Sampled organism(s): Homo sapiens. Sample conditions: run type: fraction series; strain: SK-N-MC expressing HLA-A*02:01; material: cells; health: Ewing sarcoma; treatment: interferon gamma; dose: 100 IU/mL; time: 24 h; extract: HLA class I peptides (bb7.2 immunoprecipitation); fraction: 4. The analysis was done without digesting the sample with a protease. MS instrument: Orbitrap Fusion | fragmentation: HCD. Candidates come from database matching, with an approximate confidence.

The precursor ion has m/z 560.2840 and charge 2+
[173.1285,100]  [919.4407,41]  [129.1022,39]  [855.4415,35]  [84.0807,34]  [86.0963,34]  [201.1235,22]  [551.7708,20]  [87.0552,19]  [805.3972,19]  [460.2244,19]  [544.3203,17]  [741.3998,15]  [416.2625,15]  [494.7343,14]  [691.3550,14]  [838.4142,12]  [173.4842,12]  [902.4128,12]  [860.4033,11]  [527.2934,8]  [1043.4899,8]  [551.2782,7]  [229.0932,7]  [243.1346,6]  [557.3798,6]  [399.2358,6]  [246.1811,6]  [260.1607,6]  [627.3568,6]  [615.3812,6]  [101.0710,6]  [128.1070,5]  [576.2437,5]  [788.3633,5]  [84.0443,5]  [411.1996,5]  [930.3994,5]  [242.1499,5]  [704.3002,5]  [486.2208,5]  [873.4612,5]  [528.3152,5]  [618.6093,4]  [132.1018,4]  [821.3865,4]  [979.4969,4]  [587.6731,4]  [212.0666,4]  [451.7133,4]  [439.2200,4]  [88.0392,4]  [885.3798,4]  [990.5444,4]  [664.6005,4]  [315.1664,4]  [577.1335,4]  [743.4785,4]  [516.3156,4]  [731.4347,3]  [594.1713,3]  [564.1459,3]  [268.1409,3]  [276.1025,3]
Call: SLNNM[+15.9949]QRQL, 99%
Mods: oxidation on M5
Calculated monoisotopic mass: 1118.5502 Da
Intensity explained: 70%
Backbone bonds with an ion: 7 of 8
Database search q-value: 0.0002
Observed mass: 1118.553 Da
Stretches of unproven order: S1-L2
Ion assignments:
84.0443,imm Q-17
86.0963,imm L/I
87.0552,imm N
101.0710,imm Q
132.1018,y(1)
173.1285,a(2)
201.1235,b(2)
229.0932,internal NN
242.1499,y(2)-18
243.1346,y(2)-17
260.1607,y(2)
276.1025,internal M[+15.9949]Q
315.1664,b(3)
399.2358,y(3)-17
411.1996,b(4)-18
416.2625,y(3)
451.7133,y(7)-17^2
460.2244,y(7)^2
486.2208,b(8)-17^2
494.7343,b(8)^2
527.2934,y(4)-17
544.3203,y(4)
551.2782,prec-18^2
551.7708,prec-17^2
576.2437,b(5)
627.3568,y(5)-64
691.3550,y(5)
704.3002,b(6)
741.3998,y(6)-64
805.3972,y(6)
855.4415,y(7)-64
860.4033,b(7)
902.4128,y(7)-17
919.4407,y(7)